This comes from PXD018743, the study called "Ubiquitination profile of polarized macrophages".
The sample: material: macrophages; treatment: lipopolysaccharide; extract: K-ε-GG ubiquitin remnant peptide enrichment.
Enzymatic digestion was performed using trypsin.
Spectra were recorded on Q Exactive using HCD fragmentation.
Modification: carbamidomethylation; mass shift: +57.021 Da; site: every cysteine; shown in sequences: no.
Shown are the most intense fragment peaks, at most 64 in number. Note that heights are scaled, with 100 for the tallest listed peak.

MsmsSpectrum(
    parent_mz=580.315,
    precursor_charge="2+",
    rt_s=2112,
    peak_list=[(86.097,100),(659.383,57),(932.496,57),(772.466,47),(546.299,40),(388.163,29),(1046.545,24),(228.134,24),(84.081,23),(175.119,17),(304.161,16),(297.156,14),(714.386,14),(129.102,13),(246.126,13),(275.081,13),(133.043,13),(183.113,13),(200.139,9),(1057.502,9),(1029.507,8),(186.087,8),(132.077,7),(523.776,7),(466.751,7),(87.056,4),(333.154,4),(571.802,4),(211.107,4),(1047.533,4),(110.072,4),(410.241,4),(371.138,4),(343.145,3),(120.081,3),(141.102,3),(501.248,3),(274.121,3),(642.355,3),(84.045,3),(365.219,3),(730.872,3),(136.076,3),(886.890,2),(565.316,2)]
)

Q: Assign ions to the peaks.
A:
175.119,y1
304.161,y2
546.299,y3
659.383,y4
772.466,y5
932.496,y6
466.751,y6^2+
1046.545,y7
523.776,y7^2+
228.134,b2
388.163,b3
501.248,b4
642.355,y4-NH3
1029.507,y7-NH3
211.107,b2-NH3
371.138,b3-NH3
200.139,a2
571.802,prec-NH3^2+
246.126,internal CL-CO
274.121,internal CL
275.081,internal NC
84.045,immonium E-H2O
86.097,immonium L/I
87.056,immonium N
133.043,immonium C(cam)

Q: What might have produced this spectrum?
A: INCLLK[+114.0429]ER (prob. 0.99)